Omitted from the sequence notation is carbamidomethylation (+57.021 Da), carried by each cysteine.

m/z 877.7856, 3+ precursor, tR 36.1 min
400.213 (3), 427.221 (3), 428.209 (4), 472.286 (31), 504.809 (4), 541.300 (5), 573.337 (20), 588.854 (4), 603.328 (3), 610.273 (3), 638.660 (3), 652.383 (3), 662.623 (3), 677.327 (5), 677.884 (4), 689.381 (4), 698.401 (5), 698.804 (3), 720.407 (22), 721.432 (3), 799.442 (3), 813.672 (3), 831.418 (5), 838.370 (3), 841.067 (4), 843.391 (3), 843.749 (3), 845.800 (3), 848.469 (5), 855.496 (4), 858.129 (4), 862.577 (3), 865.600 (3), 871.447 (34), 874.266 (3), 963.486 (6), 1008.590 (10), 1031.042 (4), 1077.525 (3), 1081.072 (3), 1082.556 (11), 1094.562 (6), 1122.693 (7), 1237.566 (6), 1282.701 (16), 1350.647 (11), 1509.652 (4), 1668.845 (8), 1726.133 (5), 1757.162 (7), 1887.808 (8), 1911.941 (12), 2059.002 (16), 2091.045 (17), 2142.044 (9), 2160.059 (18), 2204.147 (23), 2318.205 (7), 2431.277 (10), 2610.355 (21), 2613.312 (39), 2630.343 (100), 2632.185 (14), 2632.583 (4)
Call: AEGGLLTRPIICICNDQFTPSLR
How sure: 99%
PTMs: only the fixed ones; Calculated monoisotopic mass: 2630.3309 Da; Intensity explained: 39%; Bond coverage: 12 of 22; Species: Mus musculus; Residues the ladder does not order: A1-E2, G3-L5, T7-I10, I11-C12, P20-R23
Fragment matches:
472.29	y4
573.34	y5
720.41	y6
848.47	y7
963.49	y8
1077.53	y9
1237.57	y10
1350.65	y11
2091.05	y17
2204.15	y18
2431.28	y21
428.21	b5
541.30	b6
1008.59	b10
1668.85	b15
1911.94	b17
2059.00	b18
2160.06	b19
610.27	y10-18^2+
689.38	b13-17^2+
2142.04	b19-18

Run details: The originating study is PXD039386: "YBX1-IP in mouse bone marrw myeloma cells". This sample is of Mus musculus origin. Sample conditions: material: bone marrow myeloma cells; treatment: immunoprecipitation with anti-YBX1 antibody; extract: YBX1 immunoprecipitate, in-gel trypsin digest. Digestion of the proteins employed trypsin. Fragmentation: CID; instrument: Q Exactive HF.